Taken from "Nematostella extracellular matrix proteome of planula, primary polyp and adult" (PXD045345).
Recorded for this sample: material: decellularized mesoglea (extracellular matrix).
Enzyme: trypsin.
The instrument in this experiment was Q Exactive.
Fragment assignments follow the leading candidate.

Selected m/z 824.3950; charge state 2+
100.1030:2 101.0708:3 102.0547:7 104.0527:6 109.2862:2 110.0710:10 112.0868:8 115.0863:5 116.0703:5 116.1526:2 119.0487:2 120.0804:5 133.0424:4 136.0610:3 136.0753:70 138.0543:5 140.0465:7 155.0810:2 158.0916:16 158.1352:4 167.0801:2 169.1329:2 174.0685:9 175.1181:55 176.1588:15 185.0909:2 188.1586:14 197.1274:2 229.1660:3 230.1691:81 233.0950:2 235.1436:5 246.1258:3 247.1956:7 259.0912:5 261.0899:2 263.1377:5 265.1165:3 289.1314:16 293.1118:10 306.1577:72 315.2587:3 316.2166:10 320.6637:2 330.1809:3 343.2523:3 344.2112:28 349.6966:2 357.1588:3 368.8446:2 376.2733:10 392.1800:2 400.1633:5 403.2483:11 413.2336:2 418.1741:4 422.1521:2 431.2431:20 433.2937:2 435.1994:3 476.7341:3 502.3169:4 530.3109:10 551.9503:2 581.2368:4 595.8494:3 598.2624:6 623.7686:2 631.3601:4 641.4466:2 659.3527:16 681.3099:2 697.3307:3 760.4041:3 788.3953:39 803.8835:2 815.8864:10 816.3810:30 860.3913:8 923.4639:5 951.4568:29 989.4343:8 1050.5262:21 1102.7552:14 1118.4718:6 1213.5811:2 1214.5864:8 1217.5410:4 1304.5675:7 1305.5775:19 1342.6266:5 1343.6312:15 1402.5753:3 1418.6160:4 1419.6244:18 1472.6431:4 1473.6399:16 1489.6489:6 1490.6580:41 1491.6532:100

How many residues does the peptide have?
It contains 11 residues.

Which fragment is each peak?
y1	175.1181
y2	306.1577
y3	435.1994
y4	598.2624
y5	697.3307
y6	860.3913
y7	989.4343
y8	1118.4718
y9	1217.5410
y10	1304.5675
b1	344.2112
b2	431.2431
b3	530.3109
b4	659.3527
b5	788.3953
b6	951.4568
b7	1050.5262
b8	1213.5811
b9	1342.6266
y1-NH3	158.0916
y2-NH3	289.1314
y3-NH3	418.1741
y4-NH3	581.2368
b2-H2O	413.2336
a1	316.2166
a2	403.2483
a3	502.3169
a4	631.3601
a5	760.4041
a6	923.4639
p-NH3++	815.8864
internal EM-CO	233.0950
internal YV-CO	235.1436
internal EE	259.0912
internal EM	261.0899
internal YV	263.1377
internal EY-CO	265.1165
internal EY	293.1118
internal EYV	392.1800
internal EEY	422.1521
imm. E	102.0547
imm. M	104.0527
imm. R-NH3	112.0868
imm. Y	136.0753
cleaved tag	230.1691

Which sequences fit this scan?
(+229.16)-NSVEEYVYEMR
Match confidence: 99%